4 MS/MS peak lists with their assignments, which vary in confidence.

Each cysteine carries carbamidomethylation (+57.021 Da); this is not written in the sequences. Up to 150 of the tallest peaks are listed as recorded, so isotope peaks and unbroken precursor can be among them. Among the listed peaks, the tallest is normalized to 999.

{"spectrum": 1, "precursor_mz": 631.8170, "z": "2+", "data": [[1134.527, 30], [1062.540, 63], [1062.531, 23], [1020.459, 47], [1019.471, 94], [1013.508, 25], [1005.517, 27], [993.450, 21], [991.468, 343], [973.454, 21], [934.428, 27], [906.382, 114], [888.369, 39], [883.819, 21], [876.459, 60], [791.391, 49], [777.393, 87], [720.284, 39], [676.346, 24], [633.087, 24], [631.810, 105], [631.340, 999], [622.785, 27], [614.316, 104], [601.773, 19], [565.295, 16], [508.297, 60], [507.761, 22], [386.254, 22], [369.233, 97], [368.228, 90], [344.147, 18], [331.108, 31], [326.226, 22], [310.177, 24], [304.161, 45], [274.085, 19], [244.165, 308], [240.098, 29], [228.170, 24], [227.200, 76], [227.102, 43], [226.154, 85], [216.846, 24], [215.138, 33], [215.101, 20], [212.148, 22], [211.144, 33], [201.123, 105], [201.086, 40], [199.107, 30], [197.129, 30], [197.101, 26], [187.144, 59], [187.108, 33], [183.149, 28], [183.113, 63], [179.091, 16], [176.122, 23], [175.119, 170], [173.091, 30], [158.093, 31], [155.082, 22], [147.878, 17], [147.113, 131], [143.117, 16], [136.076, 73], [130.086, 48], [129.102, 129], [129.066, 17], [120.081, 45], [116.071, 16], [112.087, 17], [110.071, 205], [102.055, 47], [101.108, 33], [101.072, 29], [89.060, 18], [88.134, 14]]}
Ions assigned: 101.108 immonium K; 102.055 immonium E; 129.102 y1-H2O; 130.086 y1-NH3; 147.113 y1; 173.091 a2; 201.086 b2; 226.154 y2-H2O; 240.098 b3-H2O; 244.165 y2; 631.810 parent++; 720.284 b7; 888.369 b9-H2O; 906.382 b9; 991.468 a10; 1005.517 y9; 1019.471 b10; 1062.540 y10
Sequence: AEGPEVDVSLPK with a sodium ion in place of a proton (+21.982 Da); the site is not settled
Confidence: good
Competing matches: n/a

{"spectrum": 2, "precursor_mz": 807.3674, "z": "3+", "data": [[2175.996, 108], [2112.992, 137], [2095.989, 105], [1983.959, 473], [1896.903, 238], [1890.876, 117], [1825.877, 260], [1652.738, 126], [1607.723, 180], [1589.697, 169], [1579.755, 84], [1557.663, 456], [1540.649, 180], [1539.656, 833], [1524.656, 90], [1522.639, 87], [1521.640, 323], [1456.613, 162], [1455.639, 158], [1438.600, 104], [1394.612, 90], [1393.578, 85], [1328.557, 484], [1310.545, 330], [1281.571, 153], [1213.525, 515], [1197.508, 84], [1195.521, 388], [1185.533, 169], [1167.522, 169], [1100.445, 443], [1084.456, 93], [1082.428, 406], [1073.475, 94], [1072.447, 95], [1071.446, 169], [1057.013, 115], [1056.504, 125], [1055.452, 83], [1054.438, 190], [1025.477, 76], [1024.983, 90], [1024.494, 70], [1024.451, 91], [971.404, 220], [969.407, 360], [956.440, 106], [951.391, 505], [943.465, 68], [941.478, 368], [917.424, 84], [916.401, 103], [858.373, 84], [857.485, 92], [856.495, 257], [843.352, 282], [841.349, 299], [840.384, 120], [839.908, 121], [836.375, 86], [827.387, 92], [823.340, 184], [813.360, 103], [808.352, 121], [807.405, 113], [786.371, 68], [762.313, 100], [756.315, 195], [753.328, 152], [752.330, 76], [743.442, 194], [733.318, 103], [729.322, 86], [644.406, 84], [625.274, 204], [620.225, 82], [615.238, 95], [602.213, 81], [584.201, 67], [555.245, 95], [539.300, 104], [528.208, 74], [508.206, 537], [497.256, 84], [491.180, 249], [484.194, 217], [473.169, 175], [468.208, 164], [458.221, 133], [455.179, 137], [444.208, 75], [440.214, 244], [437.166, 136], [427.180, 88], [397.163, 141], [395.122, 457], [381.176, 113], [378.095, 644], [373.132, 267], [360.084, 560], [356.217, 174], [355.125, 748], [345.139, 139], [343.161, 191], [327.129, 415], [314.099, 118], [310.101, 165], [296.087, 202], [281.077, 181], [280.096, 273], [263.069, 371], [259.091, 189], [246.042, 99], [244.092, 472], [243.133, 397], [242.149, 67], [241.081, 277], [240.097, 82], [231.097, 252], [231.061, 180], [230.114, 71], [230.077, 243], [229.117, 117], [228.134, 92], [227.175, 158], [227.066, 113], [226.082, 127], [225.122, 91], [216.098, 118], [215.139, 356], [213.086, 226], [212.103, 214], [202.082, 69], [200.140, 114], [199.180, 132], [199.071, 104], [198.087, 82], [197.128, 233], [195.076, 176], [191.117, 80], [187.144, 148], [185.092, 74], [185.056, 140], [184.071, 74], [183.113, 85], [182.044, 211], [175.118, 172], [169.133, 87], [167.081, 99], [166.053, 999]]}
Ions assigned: 166.053 y1; 187.144 internal-TL-CO; 197.128 internal-TL-H2O; 199.180 internal-LL-CO; 200.140 internal-NL-CO; 202.082 internal-NN(+0.98)-CO; 212.103 internal-QT-H2O; 215.139 internal-TL; 216.098 internal-EN-CO; 225.122 internal-LE-H2O; 226.082 internal-EN-H2O; 227.175 internal-LL; 228.134 internal-NL; 229.117 internal-LD; 230.077 internal-NN(+0.98); 230.114 internal-QT; 231.097 a2; 241.081 b2-H2O; 243.133 internal-LE; 244.092 internal-EN; 259.091 b2; 263.069 y2-H2O; 281.077 y2; 343.161 internal-LNN(+0.98); 345.139 a3; 355.125 b3-H2O; 356.217 internal-LLE; 373.132 b3; 378.095 y3-NH3; 395.122 y3; 397.163 internal-MHQ; 444.208 y4-CH4SO; 458.221 internal-LDQT; 468.208 b4-H2O; 484.194 internal-SMHQ; 491.180 y4-NH3; 508.206 y4; 528.208 internal-MHQM; 555.245 b5-H2O; 620.225 y5-NH3; 823.340 b7-H2O; 841.349 b7; 951.391 b8-H2O; 969.407 b8; 1072.447 a9; 1082.428 b9-H2O; 1100.445 b9; 1185.533 a10; 1195.521 b10-H2O; 1213.525 b10; 1310.545 b11-H2O; 1328.557 b11; 1438.600 b12-H2O; 1456.613 b12; 1539.656 b13-H2O; 1540.649 b13-H2O isotope; 1557.663 b13; 1652.738 b14-H2O
Sequence: EENLSMHQMLDQTLLELNN(+0.98)M(+15.99)
Confidence: fair
Competing matches: EENLSMHQMLDQTLLELN(+0.98)NM(+15.99) (speculative)
These differ only in where the modification sits.

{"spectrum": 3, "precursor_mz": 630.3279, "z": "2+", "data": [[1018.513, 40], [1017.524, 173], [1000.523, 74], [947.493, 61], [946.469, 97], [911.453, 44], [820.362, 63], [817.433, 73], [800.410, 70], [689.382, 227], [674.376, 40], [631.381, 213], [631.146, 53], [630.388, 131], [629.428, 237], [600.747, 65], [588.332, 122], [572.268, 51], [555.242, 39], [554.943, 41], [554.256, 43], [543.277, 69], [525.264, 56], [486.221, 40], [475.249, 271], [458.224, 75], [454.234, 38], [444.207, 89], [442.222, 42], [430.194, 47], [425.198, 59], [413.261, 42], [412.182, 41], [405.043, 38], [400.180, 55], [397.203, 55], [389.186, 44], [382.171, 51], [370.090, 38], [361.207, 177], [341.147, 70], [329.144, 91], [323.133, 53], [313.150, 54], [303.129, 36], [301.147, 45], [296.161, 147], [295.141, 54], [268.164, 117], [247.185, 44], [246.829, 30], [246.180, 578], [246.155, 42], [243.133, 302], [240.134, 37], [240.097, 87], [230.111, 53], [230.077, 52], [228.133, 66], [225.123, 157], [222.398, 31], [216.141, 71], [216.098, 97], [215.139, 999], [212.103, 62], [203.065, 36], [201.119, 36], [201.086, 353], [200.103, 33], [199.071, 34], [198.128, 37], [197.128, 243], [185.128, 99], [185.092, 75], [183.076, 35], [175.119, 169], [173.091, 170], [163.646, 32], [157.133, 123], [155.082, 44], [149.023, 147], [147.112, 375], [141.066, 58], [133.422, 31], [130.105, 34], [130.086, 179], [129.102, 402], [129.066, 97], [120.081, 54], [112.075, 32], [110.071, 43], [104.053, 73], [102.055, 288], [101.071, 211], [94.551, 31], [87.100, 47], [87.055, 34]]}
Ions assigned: 87.055 immonium N; 101.071 immonium Q; 102.055 a1; 129.102 y1-H2O; 130.086 y1-NH3; 130.105 y1-H2O isotope; 147.112 y1; 157.133 internal-LA-CO; 173.091 internal-AE-CO; 183.076 internal-AE-H2O; 185.128 internal-LA; 201.086 internal-AE; 212.103 internal-QT-H2O; 215.139 a2; 216.141 a2 isotope; 225.123 b2-H2O; 228.133 internal-LN; 230.077 internal-NN(+0.98); 230.111 internal-QT; 243.133 b2; 246.180 y2; 247.185 y2 isotope; 296.161 b3-H2O; 329.144 internal-AEQ; 361.207 y3; 425.198 b4-H2O; 430.194 internal-AEQT; 444.207 internal-TLNN(+0.98); 458.224 y4-NH3; 475.249 y4; 588.332 y5; 689.382 y6; 800.410 y7-NH3; 817.433 y7; 1017.524 y9
Sequence: ELAEQTLNN(+0.98)VK
Confidence: firm
Competing matches: n/a
Calculated monoisotopic mass: 1258.6405 Da | Precursor mass error: +0.6 ppm | Intensity explained: 61% | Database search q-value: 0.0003

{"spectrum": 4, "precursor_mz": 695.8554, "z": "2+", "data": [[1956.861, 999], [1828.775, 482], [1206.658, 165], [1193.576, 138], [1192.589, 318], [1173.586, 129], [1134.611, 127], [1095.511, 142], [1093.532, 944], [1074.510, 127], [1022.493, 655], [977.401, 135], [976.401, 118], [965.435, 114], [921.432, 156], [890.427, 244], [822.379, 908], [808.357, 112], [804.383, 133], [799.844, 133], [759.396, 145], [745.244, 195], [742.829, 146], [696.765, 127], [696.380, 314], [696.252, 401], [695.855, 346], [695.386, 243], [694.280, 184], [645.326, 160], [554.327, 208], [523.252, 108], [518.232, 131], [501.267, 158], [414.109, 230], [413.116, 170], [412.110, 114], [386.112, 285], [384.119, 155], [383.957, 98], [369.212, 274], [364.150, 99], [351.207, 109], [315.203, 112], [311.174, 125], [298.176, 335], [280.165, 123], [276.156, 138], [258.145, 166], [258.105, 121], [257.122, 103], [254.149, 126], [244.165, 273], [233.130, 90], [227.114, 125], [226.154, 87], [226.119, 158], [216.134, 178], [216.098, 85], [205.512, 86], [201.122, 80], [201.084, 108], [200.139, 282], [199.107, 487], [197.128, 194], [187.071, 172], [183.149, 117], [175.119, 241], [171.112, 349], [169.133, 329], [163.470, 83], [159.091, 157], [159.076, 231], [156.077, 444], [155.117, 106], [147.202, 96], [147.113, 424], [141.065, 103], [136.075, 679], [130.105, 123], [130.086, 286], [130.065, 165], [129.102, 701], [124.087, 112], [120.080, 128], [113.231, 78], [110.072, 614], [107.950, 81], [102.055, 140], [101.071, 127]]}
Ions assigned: none
Sequence: unassigned

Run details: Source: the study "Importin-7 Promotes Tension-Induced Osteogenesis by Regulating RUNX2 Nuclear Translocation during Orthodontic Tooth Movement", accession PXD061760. The sample analysed here came from Rattus norvegicus. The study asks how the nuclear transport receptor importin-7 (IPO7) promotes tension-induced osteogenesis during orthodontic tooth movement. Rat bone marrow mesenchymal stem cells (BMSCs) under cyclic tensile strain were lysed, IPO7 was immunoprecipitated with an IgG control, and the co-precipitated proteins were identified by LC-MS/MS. The digest was prepared with trypsin. The peptides were measured on Q Exactive. The software merged each recognised isotope cluster into one peak at charge 1.